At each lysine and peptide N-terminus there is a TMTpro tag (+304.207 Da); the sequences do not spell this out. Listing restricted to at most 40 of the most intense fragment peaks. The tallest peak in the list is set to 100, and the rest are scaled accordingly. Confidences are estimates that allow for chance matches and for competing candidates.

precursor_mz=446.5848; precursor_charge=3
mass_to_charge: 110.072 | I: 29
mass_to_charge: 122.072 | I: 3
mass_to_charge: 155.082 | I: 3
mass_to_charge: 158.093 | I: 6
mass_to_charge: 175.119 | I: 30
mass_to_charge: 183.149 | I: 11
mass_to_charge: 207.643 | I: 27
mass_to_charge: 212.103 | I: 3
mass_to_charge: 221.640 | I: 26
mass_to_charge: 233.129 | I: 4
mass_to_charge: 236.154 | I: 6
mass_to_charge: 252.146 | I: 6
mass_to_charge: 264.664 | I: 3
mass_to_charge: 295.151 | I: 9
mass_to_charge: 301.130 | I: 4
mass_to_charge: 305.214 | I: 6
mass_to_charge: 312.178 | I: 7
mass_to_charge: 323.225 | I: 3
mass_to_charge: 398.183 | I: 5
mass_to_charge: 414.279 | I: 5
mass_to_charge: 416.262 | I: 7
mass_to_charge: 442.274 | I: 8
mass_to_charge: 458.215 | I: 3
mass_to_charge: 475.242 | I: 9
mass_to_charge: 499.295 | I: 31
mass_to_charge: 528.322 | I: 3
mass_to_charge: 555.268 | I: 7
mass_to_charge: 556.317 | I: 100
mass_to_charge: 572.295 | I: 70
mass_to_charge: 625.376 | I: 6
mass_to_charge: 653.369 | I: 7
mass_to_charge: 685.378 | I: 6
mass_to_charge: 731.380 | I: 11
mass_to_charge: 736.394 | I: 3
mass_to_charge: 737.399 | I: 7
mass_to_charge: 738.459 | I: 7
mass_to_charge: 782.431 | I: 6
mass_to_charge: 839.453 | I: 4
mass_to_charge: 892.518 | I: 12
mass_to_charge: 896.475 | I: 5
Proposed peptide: HGGPLPYHR
Probability: 0.99
Alternatives: none
PTMs: only the fixed ones; Elemental formula: C55[13C]7H93N17[15N]2O14; Precursor mass error: +0.1 ppm; Matched intensity: 78%; Backbone bonds with an ion: 8 of 8; Order not shown by the fragments: none
Fragment annotation:
H immonium	110.07
GP internal	155.08
y1-NH3	158.09
y1	175.12
GGP internal	212.10
b1^2	221.64
y2-NH3	295.15
YH internal	301.13
tag ion	305.21
y2	312.18
PYH internal	398.18
a1	414.28
b1	442.27
y3-NH3	458.22
y3	475.24
b2	499.30
a3	528.32
y4-NH3	555.27
b3	556.32
y4	572.30
a4	625.38
b4	653.37
y5	685.38
y6	782.43
y7	839.45
y8	896.48

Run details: The sample was sourced from Homo sapiens. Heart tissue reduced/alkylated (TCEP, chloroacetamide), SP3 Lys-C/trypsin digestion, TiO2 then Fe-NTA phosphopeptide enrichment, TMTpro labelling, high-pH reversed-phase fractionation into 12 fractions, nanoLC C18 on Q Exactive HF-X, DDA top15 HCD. The digest was prepared with trypsin. Source instrument: Q Exactive HF-X. Charge deconvolution was applied to those fragments whose charge was readable.